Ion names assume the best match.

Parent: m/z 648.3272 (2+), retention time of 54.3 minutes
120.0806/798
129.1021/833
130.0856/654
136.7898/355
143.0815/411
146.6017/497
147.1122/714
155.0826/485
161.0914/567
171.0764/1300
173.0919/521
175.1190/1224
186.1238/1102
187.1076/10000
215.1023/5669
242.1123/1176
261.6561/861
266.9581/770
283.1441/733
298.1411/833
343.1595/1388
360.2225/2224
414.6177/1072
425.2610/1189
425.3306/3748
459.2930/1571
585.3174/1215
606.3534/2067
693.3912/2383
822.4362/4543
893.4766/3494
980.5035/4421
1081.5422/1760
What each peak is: 187.1076 (a2); 215.1023 (b2); 822.4362 (y7); 980.5035 (y9); 893.4766 (y8); 693.3912 (y6); 360.2225 (y3); 606.3534 (y5); 1081.5422 (y10); 459.2930 (y4); 298.1411 (b3-H2O); 129.1021 (y1-H2O); 120.0806 (imm(F)); 147.1122 (y1); 130.0856 (y1-NH3)
Top candidate: DVTSAESFVNVK
Confidence in the match: firm
Modifications: none
Share of listed intensity explained: 69%
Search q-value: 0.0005
From protein: Ras-related protein Rab-35 (RAB35, Q15286)
Residues: 89-100
Organism: Homo sapiens
Precursor neutral mass: 1294.640 Da
Termini: one end was not made by the enzyme
Residues the ladder does not order: D1-V2, N10-V11

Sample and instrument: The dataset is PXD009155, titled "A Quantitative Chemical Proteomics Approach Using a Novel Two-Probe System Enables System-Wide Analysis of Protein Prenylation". The study's record names Homo sapiens and Mus musculus. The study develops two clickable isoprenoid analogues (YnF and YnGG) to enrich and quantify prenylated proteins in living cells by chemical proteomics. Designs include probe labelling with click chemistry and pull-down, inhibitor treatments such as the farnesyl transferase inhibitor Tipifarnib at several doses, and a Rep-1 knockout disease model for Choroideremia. Digestion enzyme: trypsin. Instrument used: Q Exactive.